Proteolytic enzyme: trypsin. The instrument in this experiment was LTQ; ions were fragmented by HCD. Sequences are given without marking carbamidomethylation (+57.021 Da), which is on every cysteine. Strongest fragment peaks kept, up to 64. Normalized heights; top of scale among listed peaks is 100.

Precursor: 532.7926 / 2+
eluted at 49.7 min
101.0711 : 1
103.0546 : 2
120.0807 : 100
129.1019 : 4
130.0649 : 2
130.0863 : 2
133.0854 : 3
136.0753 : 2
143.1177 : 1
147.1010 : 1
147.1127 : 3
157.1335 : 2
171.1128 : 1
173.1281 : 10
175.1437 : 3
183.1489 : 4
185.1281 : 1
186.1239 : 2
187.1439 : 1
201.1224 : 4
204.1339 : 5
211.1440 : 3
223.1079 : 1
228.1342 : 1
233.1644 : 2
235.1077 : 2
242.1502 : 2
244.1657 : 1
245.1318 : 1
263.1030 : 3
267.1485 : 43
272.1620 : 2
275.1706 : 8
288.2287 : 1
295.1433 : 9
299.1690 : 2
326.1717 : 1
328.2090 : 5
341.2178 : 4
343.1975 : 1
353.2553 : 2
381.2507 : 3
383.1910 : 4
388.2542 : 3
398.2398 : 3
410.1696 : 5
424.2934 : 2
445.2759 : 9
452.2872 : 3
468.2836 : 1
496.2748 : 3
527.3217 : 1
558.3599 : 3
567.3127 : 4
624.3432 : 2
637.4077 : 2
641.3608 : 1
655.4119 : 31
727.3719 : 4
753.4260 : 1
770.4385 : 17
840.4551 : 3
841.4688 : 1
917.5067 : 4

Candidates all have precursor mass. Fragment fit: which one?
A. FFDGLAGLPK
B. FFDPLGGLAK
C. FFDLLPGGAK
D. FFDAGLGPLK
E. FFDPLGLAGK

The answer is FFDPLGLAGK, option E. Matched b and y ions per candidate: 8 for A, 10 for B, 8 for C, 7 for D and 12 for E.

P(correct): 0.99
Peaks accounted for:
  120.0807 immonium F
  129.1019 y1-H2O
  130.0863 y1-NH3
  143.1177 int LG-CO
  147.1127 y1
  157.1335 int LA-CO
  171.1128 int LG
  183.1489 int PL-CO
  185.1281 int LA
  186.1239 y2-H2O
  204.1339 y2
  211.1440 int PL
  235.1077 int FD-CO
  242.1502 int GLA
  263.1030 int FD
  267.1485 a2
  275.1706 y3
  295.1433 b2
  299.1690 int GLAG
  326.1717 int DPL
  328.2090 y7++
  381.2507 int PLGL
  383.1910 int DPLG
  388.2542 y4
  410.1696 b3
  445.2759 y5
  452.2872 int PLGLA
  558.3599 y6
  655.4119 y7
  770.4385 y8
  917.5067 y9